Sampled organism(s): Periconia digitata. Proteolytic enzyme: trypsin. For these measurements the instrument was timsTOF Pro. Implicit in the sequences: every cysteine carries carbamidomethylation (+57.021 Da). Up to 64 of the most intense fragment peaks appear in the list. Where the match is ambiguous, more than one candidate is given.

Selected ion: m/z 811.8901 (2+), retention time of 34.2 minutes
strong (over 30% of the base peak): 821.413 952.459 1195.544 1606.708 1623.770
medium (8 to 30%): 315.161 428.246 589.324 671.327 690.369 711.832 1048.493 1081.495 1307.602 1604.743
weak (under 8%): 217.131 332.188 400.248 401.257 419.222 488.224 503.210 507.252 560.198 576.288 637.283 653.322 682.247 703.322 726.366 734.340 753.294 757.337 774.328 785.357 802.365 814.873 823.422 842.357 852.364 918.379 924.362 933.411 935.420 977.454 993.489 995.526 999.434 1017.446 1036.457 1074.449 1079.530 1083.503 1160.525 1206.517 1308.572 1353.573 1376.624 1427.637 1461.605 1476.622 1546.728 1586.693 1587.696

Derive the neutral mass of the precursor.
1621.766 Da, the result of (m/z minus 1.00728) times 2.

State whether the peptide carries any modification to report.
No, none to report.

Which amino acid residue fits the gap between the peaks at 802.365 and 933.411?
Gap of 131.046 observed, consistent with residue mass 131.040 for methionine (M).

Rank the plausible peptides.
SLNINEMMTGLSAGGK [99%]

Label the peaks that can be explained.
332.188 [y4], 419.222 [y5], 589.324 [y7], 690.369 [y8], 821.413 [y9], 952.459 [y10], 1081.495 [y11], 1195.544 [y12], 711.832 [y14^2], 315.161 [b3], 428.246 [b4], 671.327 [b6], 802.365 [b7], 933.411 [b8], 935.420 [y10-NH3], 703.322 [y14-NH3^2], 653.322 [b6-H2O], 785.357 [b7-NH3], 1017.446 [b9-NH3], 1074.449 [b10-NH3], 400.248 [a4]

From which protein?
Glycylpeptide N-tetradecanoyltransferase (PDIGIT_LOCUS9953, A0A9W4XWZ9), residues 125 to 140.